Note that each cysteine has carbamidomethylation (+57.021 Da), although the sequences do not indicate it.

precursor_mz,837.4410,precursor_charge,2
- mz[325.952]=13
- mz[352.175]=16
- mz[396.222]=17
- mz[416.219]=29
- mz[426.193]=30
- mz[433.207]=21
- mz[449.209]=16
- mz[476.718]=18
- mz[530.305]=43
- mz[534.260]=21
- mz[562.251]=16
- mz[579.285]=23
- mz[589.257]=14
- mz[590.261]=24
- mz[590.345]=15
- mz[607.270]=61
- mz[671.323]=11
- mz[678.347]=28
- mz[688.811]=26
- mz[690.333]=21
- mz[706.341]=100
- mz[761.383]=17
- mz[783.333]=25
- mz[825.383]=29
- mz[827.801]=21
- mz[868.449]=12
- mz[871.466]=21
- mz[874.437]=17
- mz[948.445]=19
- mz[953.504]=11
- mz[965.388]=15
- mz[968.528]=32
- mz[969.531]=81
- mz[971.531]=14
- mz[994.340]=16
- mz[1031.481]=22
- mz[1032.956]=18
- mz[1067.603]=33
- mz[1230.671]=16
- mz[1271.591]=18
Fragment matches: y5 530.31, y9 871.47, y10 +P 968.53, y11 +V 1067.60, y12 +Y 1230.67, b6 607.27, b7 +V 706.34, b11 1031.48, b5-H2O 426.19, b6-H2O 589.26, a7 678.35
Peptide: SAGVEYVPGNGINAGLR
Confidence: highly likely
Mods: none | Elemental formula: C72H116N22O24 | Calculated monoisotopic mass: 1672.8533 Da | Error: +8.5 ppm | Share of listed intensity explained: 40% | Bond coverage: 6 of 16 | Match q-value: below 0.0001 | Taxon: Flavobacterium johnsoniae | Precursor neutral mass: 1672.867 Da

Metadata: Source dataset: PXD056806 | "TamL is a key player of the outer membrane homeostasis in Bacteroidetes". Derived from Flavobacterium johnsoniae. The study asks what the TamA-like lipoprotein TamL does in the Bacteroidota Flavobacterium johnsoniae, using an IPTG-controlled TamL depletion strain. Cells were grown with IPTG (TamL expressed) or without it (TamL depleted), and outer membrane fractions and outer membrane vesicles were compared by label-free proteomics, with lipidomics and pull-downs as further analyses. Experimental condition: medium: CYE medium. The digestion used trypsin. Measured on timsTOF Pro.